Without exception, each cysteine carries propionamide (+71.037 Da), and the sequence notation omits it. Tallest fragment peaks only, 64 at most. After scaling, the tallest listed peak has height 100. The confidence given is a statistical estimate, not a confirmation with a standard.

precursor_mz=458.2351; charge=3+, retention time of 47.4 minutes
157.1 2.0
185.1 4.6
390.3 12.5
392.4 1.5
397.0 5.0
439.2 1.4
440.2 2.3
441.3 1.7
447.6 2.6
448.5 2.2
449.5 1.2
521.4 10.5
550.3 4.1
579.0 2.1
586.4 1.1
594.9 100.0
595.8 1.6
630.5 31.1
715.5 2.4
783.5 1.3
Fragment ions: 185.1 b2+, 390.3 y6++, 397.0 y9+++, 447.6 y7++, 521.4 y8++, 550.3 y4+, 594.9 y9++, 630.5 y10++
Assignment: IAFFDTKPYDR
Conf.: confident
Theoretical neutral mass: 1371.6823 Da
Precursor error: +0.9 ppm

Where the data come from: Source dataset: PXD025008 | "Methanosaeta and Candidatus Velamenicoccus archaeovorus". Recorded for this sample: run type: fraction series; organism: Methanosaeta and Candidatus Velamenicoccus archaeovorus (enrichment culture); material: cells; medium: methanogenic medium with limonene as carbon source; extract: 10 000 S pellet (10kS cells); fraction: gel slice 02. Protease used: trypsin. Instrument and fragmentation method: LTQ Orbitrap Velos, CID. Fragment tolerance: 0.5 m/z.